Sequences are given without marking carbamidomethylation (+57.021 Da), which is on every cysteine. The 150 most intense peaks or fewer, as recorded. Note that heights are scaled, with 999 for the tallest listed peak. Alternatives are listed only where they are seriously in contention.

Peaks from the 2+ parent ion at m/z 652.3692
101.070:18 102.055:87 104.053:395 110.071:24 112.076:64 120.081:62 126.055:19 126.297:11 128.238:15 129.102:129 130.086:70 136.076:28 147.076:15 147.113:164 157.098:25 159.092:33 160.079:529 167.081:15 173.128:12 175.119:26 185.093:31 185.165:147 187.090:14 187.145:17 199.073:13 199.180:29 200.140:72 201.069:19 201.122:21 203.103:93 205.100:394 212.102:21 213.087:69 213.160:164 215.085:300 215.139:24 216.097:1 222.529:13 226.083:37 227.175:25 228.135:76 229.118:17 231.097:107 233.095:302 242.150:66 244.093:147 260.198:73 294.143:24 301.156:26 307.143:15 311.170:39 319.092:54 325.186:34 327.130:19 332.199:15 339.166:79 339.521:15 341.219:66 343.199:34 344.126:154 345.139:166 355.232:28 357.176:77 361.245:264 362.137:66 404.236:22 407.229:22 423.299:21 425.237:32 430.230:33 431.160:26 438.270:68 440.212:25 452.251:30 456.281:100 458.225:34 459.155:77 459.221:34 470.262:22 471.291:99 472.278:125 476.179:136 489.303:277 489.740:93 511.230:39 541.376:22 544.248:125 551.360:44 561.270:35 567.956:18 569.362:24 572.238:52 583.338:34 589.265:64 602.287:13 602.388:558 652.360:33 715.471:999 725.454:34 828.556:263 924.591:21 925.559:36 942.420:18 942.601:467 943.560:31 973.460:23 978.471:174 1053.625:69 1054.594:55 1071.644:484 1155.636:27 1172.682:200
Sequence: MTENILLQTLK
Match probability: 99%
Could also be: none close
Monoisotopic mass: 1302.7217 Da
Precursor mass error: +1.6 ppm
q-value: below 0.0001
Source protein: GrpE protein homolog (SMACR_06214, A0A8S8ZRF6)
Organism: Sordaria macrospora
Precursor neutral mass: 1302.724 Da
Peak identities: y1 = 147.113, y2 = 260.198, y3 = 361.245, y4 = 489.303, y5 = 602.388, y6 = 715.471, y7 = 828.556, y8 = 942.601, y9 = 1071.644, y10 = 1172.682, b2 = 233.095, b3 = 362.137, b4 = 476.179, b5 = 589.265, y1-18 = 129.102, y1-17 = 130.086, y4-18 = 471.291, y4-17 = 472.278, y8-18 = 924.591, y9-18 = 1053.625, b2-18 = 215.085, b3-18 = 344.126, b4-17 = 459.155, b5-17 = 572.238, a2 = 205.100, a5 = 561.270, internal-TL-28 = 187.145, internal-IL-28 = 199.180, internal-NI-28 = 200.140, internal-TE-28 = 203.103, internal-TE-18 = 213.087, internal-TL = 215.139, internal-EN-28 = 216.097, internal-EN-18 = 226.083, internal-IL = 227.175, internal-NI = 228.135, internal-TE = 231.097, internal-LQ = 242.150, internal-EN = 244.093, internal-LQT-18 = 325.186, internal-TEN-18 = 327.130, internal-ENI-18 = 339.166, internal-NIL = 341.219, internal-LQT = 343.199, internal-TEN = 345.139, internal-LLQ = 355.232, internal-ENI = 357.176, internal-LLQT = 456.281, internal-TENI = 458.225, internal-ENIL = 470.262, imm Q = 101.070, imm E = 102.055, imm M = 104.053

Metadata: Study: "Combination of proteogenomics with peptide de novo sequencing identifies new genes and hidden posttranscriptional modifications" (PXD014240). Taxonomy: Sordaria macrospora. Proteins were cut into peptides with trypsin.